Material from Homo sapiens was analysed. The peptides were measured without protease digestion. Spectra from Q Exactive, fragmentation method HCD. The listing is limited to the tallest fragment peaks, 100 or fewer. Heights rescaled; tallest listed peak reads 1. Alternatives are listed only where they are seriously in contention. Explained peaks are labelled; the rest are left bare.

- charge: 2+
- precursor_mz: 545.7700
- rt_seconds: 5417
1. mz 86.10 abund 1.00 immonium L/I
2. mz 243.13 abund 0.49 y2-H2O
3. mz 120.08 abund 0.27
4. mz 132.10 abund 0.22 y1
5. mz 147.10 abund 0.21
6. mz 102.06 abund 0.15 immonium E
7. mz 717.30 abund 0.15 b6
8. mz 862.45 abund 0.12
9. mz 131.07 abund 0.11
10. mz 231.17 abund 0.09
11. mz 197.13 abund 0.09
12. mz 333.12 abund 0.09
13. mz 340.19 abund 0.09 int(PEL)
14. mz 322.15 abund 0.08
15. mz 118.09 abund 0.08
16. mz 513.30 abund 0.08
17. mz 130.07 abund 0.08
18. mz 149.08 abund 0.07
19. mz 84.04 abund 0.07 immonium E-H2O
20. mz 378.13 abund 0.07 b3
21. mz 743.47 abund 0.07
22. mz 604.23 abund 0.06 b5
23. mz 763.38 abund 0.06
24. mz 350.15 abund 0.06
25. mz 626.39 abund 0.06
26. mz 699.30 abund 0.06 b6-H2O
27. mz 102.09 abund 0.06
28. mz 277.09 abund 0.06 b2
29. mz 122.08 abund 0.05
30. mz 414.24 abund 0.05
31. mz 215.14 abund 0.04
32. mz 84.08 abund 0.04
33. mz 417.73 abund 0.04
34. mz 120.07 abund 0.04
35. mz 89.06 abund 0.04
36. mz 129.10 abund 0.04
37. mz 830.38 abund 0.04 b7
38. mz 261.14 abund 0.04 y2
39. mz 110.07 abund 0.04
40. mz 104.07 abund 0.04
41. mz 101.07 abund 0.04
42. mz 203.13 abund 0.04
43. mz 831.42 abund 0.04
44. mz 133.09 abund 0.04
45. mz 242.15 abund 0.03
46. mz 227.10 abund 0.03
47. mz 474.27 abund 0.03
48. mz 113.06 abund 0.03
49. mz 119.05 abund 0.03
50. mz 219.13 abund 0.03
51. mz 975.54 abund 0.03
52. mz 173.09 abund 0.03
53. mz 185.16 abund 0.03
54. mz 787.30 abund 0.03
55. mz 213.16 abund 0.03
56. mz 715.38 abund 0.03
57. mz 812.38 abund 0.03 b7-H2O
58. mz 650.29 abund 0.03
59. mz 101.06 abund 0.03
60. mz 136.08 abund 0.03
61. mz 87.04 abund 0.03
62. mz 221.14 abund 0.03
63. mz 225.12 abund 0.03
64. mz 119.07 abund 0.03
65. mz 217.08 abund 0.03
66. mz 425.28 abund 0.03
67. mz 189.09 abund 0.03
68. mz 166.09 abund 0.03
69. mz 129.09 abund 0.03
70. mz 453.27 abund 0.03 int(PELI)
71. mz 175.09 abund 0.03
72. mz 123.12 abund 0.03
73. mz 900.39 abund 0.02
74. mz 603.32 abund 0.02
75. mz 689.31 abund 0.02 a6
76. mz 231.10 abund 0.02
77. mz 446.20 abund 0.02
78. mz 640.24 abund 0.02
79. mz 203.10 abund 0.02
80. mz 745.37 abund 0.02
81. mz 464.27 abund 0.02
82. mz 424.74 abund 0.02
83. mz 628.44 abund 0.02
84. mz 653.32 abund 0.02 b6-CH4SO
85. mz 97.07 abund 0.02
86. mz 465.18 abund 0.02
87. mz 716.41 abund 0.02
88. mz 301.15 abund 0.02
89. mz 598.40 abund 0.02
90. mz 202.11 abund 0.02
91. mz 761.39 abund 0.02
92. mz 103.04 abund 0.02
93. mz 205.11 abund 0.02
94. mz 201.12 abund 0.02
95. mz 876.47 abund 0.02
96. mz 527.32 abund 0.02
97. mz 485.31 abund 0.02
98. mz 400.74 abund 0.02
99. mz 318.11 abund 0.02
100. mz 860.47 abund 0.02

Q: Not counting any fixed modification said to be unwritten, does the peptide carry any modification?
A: Yes. What should be reported: oxidation on M1.

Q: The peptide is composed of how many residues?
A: 9 residues.

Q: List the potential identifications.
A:
* M[Oxidation]ETPELIEL: 0.99